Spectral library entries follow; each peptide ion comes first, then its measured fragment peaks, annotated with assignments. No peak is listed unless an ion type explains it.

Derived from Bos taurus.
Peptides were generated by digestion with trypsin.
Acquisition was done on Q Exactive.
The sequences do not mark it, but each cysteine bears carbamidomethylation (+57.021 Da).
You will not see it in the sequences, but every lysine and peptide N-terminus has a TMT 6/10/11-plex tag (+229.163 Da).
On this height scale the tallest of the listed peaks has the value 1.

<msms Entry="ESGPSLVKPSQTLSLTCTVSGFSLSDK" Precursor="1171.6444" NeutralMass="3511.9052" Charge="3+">
<Mz>1730.862 1643.832 1569.810 1569.302 1530.757 1429.713 1307.708 1269.682 1266.178 1256.757 1222.669 1168.644 1165.964 1165.648 1122.605 1069.571 1042.602 992.081 983.555 983.077 982.537 935.540 926.530 925.505 899.504 892.025 835.478 800.436 784.953 778.454 772.437 720.924 691.421 687.348 628.883 578.335 503.264 491.301 446.243 376.275 359.213 331.219 230.170</Mz>
<h>0.072 0.076 0.119 0.052 0.137 0.116 0.076 0.106 0.072 0.189 0.110 0.107 0.154 0.137 0.075 0.398 0.163 0.122 0.156 0.104 0.202 0.303 0.122 0.077 0.195 0.220 0.227 0.206 0.129 0.162 0.066 0.048 0.116 0.105 0.521 0.253 0.124 0.069 0.141 0.770 0.270 0.107 1.000</h>
<annotation>"y(14)" "y(13)" "b(26)++ isotope" "b(26)++" "y(12)" "y(11)" "y(20)++" "y(10)" "b(20)++" "b(8)" "b(19)++" "y(9)" "parent-NH3+++" "parent-H2O+++" "b(17)++" "y(8)" "b(16)++" "b(15)++" "b(15)-NH3++" "b(15)-H2O++" "y(7)" "b(14)++" "b(14)-H2O++" "y(6)" "b(7)" "b(13)++" "b(12)++" "b(6)" "b(11)++" "y(5)" "a(6)" "b(10)++" "y(4)" "b(5)" "b(8)++" "y(3)" "b(3)" "y(2)" "b(2)" "y(1)" "b(1)" "a(1)" "cleaved tag"</annotation>
</msms>
Conf.: firm, 99%